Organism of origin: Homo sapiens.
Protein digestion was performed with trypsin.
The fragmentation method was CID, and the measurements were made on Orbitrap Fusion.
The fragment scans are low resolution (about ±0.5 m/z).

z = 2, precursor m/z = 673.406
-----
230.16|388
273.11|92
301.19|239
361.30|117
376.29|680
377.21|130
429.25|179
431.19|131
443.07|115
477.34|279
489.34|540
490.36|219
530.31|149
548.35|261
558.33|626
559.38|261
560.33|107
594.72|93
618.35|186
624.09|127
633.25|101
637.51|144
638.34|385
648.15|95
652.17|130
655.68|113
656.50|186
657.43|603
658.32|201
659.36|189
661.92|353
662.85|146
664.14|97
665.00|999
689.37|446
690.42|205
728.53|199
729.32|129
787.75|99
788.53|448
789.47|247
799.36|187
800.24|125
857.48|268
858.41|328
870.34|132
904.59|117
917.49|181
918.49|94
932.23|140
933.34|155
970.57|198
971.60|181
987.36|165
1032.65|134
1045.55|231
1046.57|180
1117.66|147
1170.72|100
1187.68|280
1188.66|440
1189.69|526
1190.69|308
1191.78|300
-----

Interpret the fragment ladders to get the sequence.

The precursor, m/z 673.406 with charge state 2+, has neutral mass 1344.797 Da.

From a start of water plus a proton (19.018), the y ions read from the C-terminal end:
y1 376.29: +357.27 = K(+229.16)
y2 489.34: +113.05 = L/I
y3 618.35: +129.01 = E
y4 689.37: +71.02 = A
y5 788.53: +99.16 = V
y6 917.49: +128.96 = E
y7 1045.55: +128.06 = Q
Between the last y ion and the whole peptide (MH+): 300.25 = A with the terminal +229.16

b-ion ladder, read starting at the N-terminus, from a single proton (1.007):
b1 301.19: +300.18 = A with the terminal +229.16
b2 429.25: +128.06 = Q
b3 558.33: +129.08 = E
b4 657.43: +99.10 = V
b5 728.53: +71.10 = A
b6 857.48: +128.95 = E
b7 970.57: +113.09 = L/I
Interval from the last b ion to the full peptide (MH+ less H2O): 357.22 = K(+229.16)

Match = (tmt)-AQEVAELK(tmt), mass (calc.) = 1344.802 Da. The masses do not tell L from I, so that choice is not read from the ladders.

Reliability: secure
Peaks accounted for: y1 = 376.29; b3 = 558.33; b4 = 657.43; y2 = 489.34; y5 = 788.53; y4 = 689.37; b6 = 857.48; b3+i = 559.38; y5+i = 789.47; b1 = 301.19; y7 = 1045.55; y2+i = 490.36; y4+i = 690.42; b4+i = 658.32; b5 = 728.53; b7 = 970.57; y3 = 618.35; y6 = 917.49; y7+i = 1046.57; b2 = 429.25; a3 = 530.31; y1+i = 377.21; y6+i = 918.49